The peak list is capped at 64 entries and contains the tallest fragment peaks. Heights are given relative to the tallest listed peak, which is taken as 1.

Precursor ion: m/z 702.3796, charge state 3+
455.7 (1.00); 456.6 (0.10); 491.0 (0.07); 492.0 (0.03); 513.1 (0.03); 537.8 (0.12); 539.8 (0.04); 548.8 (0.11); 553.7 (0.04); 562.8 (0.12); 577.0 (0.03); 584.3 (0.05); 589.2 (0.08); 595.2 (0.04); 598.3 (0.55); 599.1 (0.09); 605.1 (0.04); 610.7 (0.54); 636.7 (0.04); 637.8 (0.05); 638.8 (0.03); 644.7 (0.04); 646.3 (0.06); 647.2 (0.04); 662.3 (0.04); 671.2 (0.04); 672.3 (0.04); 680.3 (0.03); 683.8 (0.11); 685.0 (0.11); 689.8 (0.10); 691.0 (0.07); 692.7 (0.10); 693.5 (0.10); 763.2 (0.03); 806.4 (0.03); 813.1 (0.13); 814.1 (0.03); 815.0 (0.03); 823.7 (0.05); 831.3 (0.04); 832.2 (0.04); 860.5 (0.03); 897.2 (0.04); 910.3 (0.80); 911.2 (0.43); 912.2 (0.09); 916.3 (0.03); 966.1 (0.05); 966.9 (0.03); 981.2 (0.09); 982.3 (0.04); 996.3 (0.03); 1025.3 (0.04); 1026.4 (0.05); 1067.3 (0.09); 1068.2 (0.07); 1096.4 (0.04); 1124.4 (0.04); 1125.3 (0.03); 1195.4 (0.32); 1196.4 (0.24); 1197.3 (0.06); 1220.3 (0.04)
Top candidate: KPLTIEDVEVAPPQQGEVR (confident, 98%)
Calculated mass: 2104.1164 Da | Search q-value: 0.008 | Precursor neutral mass: 2104.117 Da
Explained peaks: 455.7 y8++ | 491.0 y9++ | 513.1 b9++ | 562.8 b10++ | 598.3 b11++ | 605.1 y11++ | 813.1 y7 | 814.1 y7 isotope | 910.3 y8 | 911.2 y8 isotope | 916.3 b17++ | 981.2 y9 | 982.3 y9 isotope | 1025.3 b9 | 1124.4 b10 | 1125.3 b10 isotope | 1195.4 b11 | 1196.4 b11 isotope

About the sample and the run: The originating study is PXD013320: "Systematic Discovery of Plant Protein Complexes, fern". Source species: Ceratopteris richardii. Digest: trypsin. The spectra were recorded on Orbitrap Fusion. Fragment masses are of low resolution, good to about 0.5 m/z.